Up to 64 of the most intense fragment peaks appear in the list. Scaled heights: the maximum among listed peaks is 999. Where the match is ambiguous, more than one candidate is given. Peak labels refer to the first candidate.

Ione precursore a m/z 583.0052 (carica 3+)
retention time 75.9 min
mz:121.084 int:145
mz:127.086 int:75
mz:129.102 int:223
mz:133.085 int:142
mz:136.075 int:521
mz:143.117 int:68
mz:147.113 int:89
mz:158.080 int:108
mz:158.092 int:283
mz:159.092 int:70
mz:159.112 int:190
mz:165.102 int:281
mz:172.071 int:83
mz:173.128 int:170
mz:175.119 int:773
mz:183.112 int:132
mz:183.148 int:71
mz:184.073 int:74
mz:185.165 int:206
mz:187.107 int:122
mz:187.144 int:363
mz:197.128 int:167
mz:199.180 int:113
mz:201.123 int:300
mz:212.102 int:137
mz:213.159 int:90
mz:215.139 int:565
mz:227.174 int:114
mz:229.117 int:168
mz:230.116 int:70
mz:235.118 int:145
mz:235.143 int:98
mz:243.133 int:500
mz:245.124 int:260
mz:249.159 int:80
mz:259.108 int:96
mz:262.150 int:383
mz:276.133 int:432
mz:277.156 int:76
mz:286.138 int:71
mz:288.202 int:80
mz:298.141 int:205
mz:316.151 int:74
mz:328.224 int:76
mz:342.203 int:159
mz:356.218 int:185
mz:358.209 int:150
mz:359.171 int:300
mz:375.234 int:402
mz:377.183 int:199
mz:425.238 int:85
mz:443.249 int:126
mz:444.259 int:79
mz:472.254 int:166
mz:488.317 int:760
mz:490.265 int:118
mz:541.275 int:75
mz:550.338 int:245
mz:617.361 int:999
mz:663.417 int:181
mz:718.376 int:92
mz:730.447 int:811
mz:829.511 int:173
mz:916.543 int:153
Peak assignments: 175.119 is y1; 262.150 is y2; 375.234 is y3; 488.317 is y4; 617.361 is y5; 730.447 is y6; 829.511 is y7; 916.543 is y8; 276.133 is b2; 377.183 is b3; 490.265 is b4; 718.376 is b6; 158.092 is y1-NH3; 245.124 is y2-NH3; 358.209 is y3-NH3; 259.108 is b2-NH3; 359.171 is b3-H2O; 472.254 is b4-H2O; 159.112 is int SV-CO; 173.128 is int LS-CO; 183.112 is int LS-H2O; 185.165 is int VI-CO; 187.107 is int SV; 187.144 is int TL-CO; 197.128 is int TL-H2O; 199.180 is int LI-CO; 201.123 is int LS; 213.159 is int VI; 215.139 is int TL; 227.174 is int LI; 229.117 is int ID; 243.133 is int IE; 298.141 is int DLS-H2O; 316.151 is int DLS; 328.224 is int TLI; 342.203 is int LID; 356.218 is int IEI; 443.249 is int TLID
Top hit: FQTLIDLSVIEILSR 0.99
Modified residues: none
Precursor mass error: +0.6 ppm
Bonds covered: 12 of 14
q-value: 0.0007
Neutral mass: 1745.994 Da
Stretches of unproven order: F1-Q2, I5-D6

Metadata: Proteins were digested with trypsin. Fragmentation method: HCD.